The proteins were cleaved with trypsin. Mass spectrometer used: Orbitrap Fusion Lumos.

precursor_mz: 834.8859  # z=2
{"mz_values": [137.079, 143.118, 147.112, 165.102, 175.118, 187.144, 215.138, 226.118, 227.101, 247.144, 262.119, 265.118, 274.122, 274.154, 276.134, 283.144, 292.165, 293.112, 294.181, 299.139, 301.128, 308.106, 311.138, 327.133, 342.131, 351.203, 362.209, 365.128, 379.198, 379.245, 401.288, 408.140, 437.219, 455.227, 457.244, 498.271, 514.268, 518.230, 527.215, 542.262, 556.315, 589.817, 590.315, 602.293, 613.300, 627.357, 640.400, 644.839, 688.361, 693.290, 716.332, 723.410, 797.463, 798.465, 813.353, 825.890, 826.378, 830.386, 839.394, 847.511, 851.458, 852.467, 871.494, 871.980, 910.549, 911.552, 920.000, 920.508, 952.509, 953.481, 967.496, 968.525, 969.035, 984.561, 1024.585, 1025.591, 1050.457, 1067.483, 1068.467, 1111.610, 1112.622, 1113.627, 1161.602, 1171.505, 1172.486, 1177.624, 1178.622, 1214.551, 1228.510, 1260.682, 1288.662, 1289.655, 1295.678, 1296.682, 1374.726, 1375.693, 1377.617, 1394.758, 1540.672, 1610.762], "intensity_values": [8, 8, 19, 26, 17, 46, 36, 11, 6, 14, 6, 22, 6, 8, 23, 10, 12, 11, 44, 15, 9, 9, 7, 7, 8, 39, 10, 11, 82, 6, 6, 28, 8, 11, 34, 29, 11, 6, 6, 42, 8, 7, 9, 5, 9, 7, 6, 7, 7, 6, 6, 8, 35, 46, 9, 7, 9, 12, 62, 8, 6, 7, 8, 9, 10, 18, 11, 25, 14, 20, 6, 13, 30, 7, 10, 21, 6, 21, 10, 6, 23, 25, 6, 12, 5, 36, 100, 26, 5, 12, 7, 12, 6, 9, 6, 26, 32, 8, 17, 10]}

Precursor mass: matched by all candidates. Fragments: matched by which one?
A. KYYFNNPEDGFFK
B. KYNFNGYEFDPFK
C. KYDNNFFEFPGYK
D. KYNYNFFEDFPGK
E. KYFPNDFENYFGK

Best fit: A

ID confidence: near certain
Explained peaks: y1 = 147.11 | b2-H2O = 274.15 | b2 = 292.17 | y2 = 294.18 | PED internal = 342.13 | b3-H2O = 437.22 | b3 = 455.23 | y4 = 498.27 | b4 = 602.29 | y5 = 613.30 | PEDGFF internal = 693.29 | b5 = 716.33 | b6-NH3 = 813.35 | prec-H2O 2+ = 825.89 | prec-NH3 2+ = 826.38 | b6 = 830.39 | y7 = 839.39 | y9-NH3 = 1050.46 | y9 = 1067.48 | b9 = 1171.51 | y10 = 1214.55 | b10 = 1228.51 | y11 = 1377.62 | y12 = 1540.67
Looks chimeric with: YEDFSNLGTTHLLR/2 at m/z 833.41, with y1 = 175.12 | b2 = 293.11 | y3 = 401.29 | b3 = 408.14 | y7 = 797.46 | y8 = 910.55 | y9 = 1024.59